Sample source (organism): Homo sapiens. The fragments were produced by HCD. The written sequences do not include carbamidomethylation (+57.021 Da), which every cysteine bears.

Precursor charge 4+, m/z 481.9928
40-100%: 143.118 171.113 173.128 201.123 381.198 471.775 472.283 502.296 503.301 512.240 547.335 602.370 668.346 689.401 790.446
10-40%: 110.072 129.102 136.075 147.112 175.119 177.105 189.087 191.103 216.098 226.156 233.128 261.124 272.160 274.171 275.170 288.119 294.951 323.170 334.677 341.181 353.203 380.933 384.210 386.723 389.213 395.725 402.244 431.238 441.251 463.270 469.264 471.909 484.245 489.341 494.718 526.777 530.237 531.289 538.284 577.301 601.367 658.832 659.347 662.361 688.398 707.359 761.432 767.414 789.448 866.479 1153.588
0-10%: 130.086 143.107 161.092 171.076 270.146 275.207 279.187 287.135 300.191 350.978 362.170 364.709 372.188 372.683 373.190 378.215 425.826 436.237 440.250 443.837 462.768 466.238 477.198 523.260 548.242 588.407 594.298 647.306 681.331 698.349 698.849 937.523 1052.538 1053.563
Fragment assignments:
110.072 → Imm-H
136.075 → Imm-Y
175.119 → y1
191.103 → b3(2+)
288.119 → TDA internal
334.677 → y5(2+)
353.203 → a3
362.170 → PYT internal
381.198 → b3
384.210 → y6(2+)
402.244 → y3
469.264 → y8(2+)
471.909 → y12(3+)
477.198 → PYTD internal
484.245 → a4
494.718 → b8(2+)
512.240 → b4
526.777 → y9(2+)
530.237 → b9(2+)
531.289 → y4
577.301 → y10(2+)
647.306 → PYTDAV internal
658.832 → y11(2+)
668.346 → y5
698.349 → y12-H2O(2+)
698.849 → y12-NH3(2+)
707.359 → y12(2+)
767.414 → y6
866.479 → y7
937.523 → y8
1052.538 → y9
1153.588 → y10
Peptide matches:
1. RSHMPYTDAVVHEVQR: 99%
Modified residues: none | Formula: C82H129N27O25S | From protein: Cytochrome P450 2C9 (CYP2C9, P11712) | Residues: 342-357 | Order not fixed by the main ion series: R1-H3, V14-Q15